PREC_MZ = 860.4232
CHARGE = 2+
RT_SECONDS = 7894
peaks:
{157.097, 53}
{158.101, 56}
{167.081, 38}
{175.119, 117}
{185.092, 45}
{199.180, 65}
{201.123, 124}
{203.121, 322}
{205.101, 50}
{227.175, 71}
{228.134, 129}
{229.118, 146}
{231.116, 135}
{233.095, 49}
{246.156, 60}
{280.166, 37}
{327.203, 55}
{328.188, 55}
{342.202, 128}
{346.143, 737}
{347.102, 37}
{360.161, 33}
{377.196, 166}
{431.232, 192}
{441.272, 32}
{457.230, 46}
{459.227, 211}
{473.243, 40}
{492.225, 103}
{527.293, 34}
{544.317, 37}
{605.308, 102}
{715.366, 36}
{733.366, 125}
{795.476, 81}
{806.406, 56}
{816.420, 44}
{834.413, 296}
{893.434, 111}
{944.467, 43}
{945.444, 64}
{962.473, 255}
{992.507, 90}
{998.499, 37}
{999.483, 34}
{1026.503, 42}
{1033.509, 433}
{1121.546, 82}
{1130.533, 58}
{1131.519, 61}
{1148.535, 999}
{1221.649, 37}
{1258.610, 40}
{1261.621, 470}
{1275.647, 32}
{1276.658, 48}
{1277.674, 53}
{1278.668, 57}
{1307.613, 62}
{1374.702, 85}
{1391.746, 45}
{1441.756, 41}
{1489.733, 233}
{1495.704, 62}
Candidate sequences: {"MVDLLDAQTQLDMAR": 0.99}
Precursor mass error: -0.8 ppm; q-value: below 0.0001; From protein: Outer membrane efflux protein (aq_699, O66918); Species: Aquifex aeolicus; Order not fixed by the main ion series: M1-V2
Peak identities:
175.119  y1
199.180  int(LL-CO)
201.123  int(DL-CO)
203.121  a2
227.175  int(LL)
229.118  int(DL)
231.116  b2
246.156  y2
328.188  int(VDL)
342.202  int(DLL)
346.143  b3
360.161  int(LDM)
377.196  y3
431.232  a4
441.272  int(VDLL)
457.230  int(DLLD)
459.227  b4
492.225  y4
605.308  y5
733.366  y6
834.413  y7
944.467  y8-H2O
945.444  y8-NH3
962.473  y8
1033.509  y9
1130.533  y10-H2O
1131.519  y10-NH3
1148.535  y10
1261.621  y11
1374.702  y12
1489.733  y13

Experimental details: The origin of the sample is Aquifex aeolicus. Sample conditions: strain: VF5; material: cells; medium: SME mineral medium with thiosulfate under H2/CO2; time: late exponential phase; extract: total protein extract (5% SDS), S-Trap digestion. Digestion protease: trypsin. Spectra from Q Exactive, fragmentation method HCD.